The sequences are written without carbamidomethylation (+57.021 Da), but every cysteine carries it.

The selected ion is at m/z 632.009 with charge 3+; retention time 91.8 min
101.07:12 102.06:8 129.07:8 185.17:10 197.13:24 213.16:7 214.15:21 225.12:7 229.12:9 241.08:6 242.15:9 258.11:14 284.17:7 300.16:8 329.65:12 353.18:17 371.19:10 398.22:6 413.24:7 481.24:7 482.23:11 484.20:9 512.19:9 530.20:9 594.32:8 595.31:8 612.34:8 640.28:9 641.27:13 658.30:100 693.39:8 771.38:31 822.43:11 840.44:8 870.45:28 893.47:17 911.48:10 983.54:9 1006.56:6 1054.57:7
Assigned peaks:
y2 284.17
y3 398.22
y5 658.30
y5^2 329.65
y6 771.38
y7 870.45
y8 983.54
y9 1054.57
b2 242.15
b5 612.34
b7 840.44
b8 911.48
y5-17 641.27
b2-17 225.12
b3-17 353.18
b4-18 481.24
b4-17 482.23
b5-18 594.32
b5-17 595.31
b6-18 693.39
b7-18 822.43
b8-18 893.47
b9-18 1006.56
a1 101.07
a2 214.15
internal LV-28 185.17
internal LV 213.16
internal VE 229.12
internal QE 258.11
internal VEA 300.16
internal IQE 371.19
internal LVEA 413.24
internal PM[Dioxidation]NH 512.19
immonium E 102.06
Best candidate: QIQELVEAIVLPM[Dioxidation]NHK
Probability correct: 0.85
Mods: dioxidation on M13
Elemental formula: C83H140N22O26S
Monoisotopic mass: 1893.0030 Da
Explained intensity: 88%
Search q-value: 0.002
Protein: 26S proteasome regulatory subunit 6A (PSMC3, P17980)
Residues: 194-209
Organism: Homo sapiens
Observed mass: 1893.005 Da

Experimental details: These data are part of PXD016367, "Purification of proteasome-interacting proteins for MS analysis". Sampled organism(s): Homo sapiens. Sample details: strain: HCT116; material: cells; genotype: PSMD6-EGFP-3xFLAG knock-in (homozygous); treatment: formaldehyde cross-linking 0.2%; extract: anti-FLAG pull-down, FLAG peptide elution. The proteins were cleaved with trypsin. The spectra come from Q Exactive, and fragmentation was by HCD.